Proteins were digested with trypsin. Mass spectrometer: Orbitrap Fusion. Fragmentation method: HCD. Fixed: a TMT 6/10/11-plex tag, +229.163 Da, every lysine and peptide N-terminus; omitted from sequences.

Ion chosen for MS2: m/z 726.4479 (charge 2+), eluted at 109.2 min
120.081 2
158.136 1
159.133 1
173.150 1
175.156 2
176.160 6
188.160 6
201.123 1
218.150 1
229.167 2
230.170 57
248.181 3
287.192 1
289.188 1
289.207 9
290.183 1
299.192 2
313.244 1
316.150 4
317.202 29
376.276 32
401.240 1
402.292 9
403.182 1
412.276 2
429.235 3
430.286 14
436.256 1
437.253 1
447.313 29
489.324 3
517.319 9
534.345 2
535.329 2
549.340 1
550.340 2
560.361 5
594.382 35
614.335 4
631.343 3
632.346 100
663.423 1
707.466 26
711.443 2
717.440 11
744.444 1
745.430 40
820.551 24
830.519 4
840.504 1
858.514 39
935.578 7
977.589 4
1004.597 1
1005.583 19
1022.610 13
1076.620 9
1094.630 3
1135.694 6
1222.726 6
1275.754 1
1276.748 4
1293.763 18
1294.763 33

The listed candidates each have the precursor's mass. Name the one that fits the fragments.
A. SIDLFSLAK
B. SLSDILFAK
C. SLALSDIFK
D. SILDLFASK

Pick B, SLSDILFAK. Matched b and y ions per candidate: 8 for A, 16 for B, 6 for C and 7 for D.

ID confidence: confident
Assignments: [(632.346, "b4+"), (230.170, "intact tag"), (745.430, "b5+"), (858.514, "b6+"), (594.382, "y3+"), (376.276, "y1+"), (447.313, "y2+"), (317.202, "b1+"), (707.466, "y4+"), (820.551, "y5+"), (1005.583, "b7+"), (430.286, "b2+"), (1022.610, "y7+"), (717.440, "precursor-H2O++"), (1076.620, "b8+"), (402.292, "a2+"), (517.319, "b3+"), (289.207, "a1+"), (935.578, "y6+"), (1135.694, "y8+"), (614.335, "b4-H2O+"), (316.150, "int(LSD)"), (977.589, "a7+"), (830.519, "a6+"), (429.235, "int(LSDI)"), (489.324, "a3+"), (412.276, "b2-H2O+"), (120.081, "immonium F"), (840.504, "b6-H2O+"), (201.123, "int(LS)"), (1004.597, "y7-H2O+")]